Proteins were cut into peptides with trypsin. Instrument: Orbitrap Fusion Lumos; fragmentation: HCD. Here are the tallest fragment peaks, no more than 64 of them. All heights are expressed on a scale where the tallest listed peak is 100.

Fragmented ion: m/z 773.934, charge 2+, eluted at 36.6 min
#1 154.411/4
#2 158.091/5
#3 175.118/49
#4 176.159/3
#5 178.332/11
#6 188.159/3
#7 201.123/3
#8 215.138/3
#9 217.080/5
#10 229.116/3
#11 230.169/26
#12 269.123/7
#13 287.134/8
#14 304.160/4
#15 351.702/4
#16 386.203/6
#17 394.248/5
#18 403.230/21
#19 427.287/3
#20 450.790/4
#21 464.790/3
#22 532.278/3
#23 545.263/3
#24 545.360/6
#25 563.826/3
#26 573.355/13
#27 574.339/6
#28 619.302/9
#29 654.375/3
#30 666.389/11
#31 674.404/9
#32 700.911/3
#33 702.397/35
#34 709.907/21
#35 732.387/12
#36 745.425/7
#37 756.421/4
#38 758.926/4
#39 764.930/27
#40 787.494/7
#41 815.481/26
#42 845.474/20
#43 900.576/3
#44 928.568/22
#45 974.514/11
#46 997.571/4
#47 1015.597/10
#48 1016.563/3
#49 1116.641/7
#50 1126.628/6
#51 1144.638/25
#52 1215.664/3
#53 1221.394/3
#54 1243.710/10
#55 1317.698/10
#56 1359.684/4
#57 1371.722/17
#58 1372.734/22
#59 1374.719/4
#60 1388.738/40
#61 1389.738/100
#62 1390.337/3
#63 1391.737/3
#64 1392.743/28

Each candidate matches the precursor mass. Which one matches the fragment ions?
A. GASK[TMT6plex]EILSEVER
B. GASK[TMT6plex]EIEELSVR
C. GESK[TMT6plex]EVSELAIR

Which one? A, GASK[TMT6plex]EILSEVER. In terms of matched b and y ions, the counts are 18 for A, 11 for B and 3 for C.

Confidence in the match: 0.99
Peak assignments:
ion	m/z
y(1)	175.12
y(2)	304.16
y(3)	403.23
y(5)	619.30
y(6)	732.39
y(7)	845.47
y(8)	974.51
y(9)²⁺	666.39
y(10)²⁺	709.91
y(11)²⁺	745.43
b(4)	573.36
b(5)	702.40
b(6)	815.48
b(7)	928.57
b(7)²⁺	464.79
b(8)	1015.60
b(9)	1144.64
b(10)	1243.71
y(1)-NH3	158.09
y(2)-NH3	287.13
y(3)-NH3	386.20
b(9)-H2O	1126.63
a(4)	545.36
a(5)	674.40
a(7)	900.58
a(9)	1116.64
parent-H2O²⁺	764.93
internal LS	201.12
internal SE	217.08
internal EV	229.12
internal SK[TMT6plex]E	574.34
cleaved tag	230.17